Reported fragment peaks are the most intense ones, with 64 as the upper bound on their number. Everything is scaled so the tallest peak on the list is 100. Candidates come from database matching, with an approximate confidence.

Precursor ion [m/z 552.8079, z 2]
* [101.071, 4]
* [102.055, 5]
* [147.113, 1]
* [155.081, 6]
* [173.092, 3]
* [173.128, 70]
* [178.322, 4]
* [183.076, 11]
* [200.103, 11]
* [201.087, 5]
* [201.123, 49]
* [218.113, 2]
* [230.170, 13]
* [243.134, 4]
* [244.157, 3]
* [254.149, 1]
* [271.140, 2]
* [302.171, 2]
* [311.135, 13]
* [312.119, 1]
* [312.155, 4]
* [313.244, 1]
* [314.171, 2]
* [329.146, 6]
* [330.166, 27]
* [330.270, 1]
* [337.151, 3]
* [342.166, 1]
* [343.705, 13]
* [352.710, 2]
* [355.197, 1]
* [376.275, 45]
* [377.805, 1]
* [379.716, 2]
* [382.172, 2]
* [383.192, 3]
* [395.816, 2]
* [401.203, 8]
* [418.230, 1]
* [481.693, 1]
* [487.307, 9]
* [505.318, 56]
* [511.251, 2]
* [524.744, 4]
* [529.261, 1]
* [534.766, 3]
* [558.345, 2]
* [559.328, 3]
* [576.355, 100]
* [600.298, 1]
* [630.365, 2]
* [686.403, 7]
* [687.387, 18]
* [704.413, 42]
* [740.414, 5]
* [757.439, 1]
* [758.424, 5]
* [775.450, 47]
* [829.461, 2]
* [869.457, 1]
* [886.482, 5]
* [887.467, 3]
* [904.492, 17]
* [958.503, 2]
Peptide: [+42.0106]-SLASGPSSK[+229.1629]
Assignment confidence: probable
Chemical formula: C44[13C]4H82N11[15N]O17 | Theoretical neutral mass: 1103.6025 Da | Precursor mass error: -1.2 ppm | Backbone bonds with an ion: 4 of 8 | Protein's organism: Mus musculus | Precursor neutral mass: 1103.601 Da
Assignments: 102.055 = a(1) | 230.170 = tag ion | 243.134 = b(2) | 314.171 = b(3) | 329.146 = int. SGPS | 343.705 = y(5)-H2O++ | 352.710 = y(5)++ | 376.275 = y(1) | 383.192 = b(4)-H2O | 401.203 = b(4) | 630.365 = y(4)-NH3 | 686.403 = y(5)-H2O | 687.387 = y(5)-NH3 | 704.413 = y(5)

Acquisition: The sample was prepared from Mus musculus. Experimental condition: strain: C57BL/6J; material: quadriceps muscle; extract: TiO2 phosphopeptide enrichment (acetyl-lysine flow-through); sex: female; mixed groups: young, aged, aged + Corylin, pooled reference. Digestion of the proteins employed trypsin. Acquisition was done on Orbitrap Fusion Lumos.